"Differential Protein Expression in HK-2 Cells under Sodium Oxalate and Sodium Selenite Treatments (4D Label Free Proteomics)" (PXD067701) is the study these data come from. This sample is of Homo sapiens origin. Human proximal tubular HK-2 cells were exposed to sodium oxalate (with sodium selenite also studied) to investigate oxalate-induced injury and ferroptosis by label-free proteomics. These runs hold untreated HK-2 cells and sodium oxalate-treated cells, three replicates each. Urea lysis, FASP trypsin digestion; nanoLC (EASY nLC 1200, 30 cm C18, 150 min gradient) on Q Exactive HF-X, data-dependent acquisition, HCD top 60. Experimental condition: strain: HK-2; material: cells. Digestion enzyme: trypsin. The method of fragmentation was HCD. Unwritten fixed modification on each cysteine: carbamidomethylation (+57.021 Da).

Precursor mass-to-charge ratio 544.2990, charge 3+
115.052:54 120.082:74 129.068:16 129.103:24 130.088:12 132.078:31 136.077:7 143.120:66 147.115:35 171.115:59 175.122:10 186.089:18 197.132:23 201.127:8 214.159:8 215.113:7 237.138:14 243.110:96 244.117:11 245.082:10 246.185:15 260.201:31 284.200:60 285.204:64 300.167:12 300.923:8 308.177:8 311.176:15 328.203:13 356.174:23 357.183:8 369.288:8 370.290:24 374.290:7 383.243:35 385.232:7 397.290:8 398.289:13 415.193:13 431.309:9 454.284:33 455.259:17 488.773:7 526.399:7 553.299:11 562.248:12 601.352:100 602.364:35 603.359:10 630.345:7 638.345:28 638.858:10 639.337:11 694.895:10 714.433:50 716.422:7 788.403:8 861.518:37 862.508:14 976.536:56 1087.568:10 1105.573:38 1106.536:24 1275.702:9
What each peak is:
- y1, 147.115
- y2, 246.185
- y3, 383.243
- y4, 454.284
- y5, 601.352
- y6, 714.433
- y7, 861.518
- y8, 976.536
- y8^2+, 488.773
- y9, 1105.573
- y9^2+, 553.299
- y11, 1275.702
- y11^2+, 638.345
- y12^2+, 694.895
- b2, 115.052
- b3, 243.110
- y1-H2O, 129.103
- y1-NH3, 130.088
- y9-H2O, 1087.568
- a3, 215.113
- internal-IG-CO, 143.120
- internal-IG, 171.115
- internal-GQ, 186.089
- internal-HV, 237.138
- internal-IGL, 284.200
- internal-AHV, 308.177
- internal-FAH, 356.174
- imm F, 120.082
Peptide: GGQIGLEDFIFAHVK
Certainty: weak, 60%
Runners-up: GGQLGLEDFIFAHVK (weak, 40%)